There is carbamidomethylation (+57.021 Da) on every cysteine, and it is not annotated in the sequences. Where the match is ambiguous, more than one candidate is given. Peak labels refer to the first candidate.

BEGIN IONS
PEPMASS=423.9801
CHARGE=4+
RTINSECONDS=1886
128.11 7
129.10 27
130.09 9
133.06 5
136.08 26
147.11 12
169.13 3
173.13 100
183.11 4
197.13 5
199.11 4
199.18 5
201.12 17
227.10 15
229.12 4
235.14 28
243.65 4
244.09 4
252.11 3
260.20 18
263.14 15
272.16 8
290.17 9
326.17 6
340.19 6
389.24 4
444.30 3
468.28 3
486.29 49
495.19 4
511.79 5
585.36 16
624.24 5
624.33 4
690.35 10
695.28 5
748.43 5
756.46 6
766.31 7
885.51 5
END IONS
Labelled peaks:
129.10	y1-H2O+
130.09	y1-NH3+
147.11	y1+
173.13	a2+
183.11	b2-H2O+
199.11	int PE-CO
201.12	b2+
227.10	int PE
229.12	int ID
243.65	y4++
244.09	int DQ
252.11	int NH
260.20	y2+
340.19	int PEI
389.24	y3+
468.28	y4-H2O+
486.29	y4+
511.79	y9++
624.33	y11-NH3++
690.35	y12++
756.46	y7+
885.51	y8+
Best hit: SLIDQNHEAAKPEIK 0.99
Calculated mass: 1691.8842 Da
Matched intensity: 66%
Backbone bonds with an ion: 9 of 14
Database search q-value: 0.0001
Protein: YfdX protein (kuste3993, Q1Q417)
Location: 96-110
Organism: Kuenenia stuttgartiensis
Observed mass: 1691.891 Da
Order not shown by the fragments: S1-L2, D4-N6, A9-K11

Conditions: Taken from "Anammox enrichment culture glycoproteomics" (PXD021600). The study covers Candidatus Kuenenia stuttgartensis and Candidatus Brocadia sapporoensis. Recorded for this sample: material: enrichment culture biomass. The digestion used trypsin. Mass spectrometer Q Exactive, fragmentation HCD.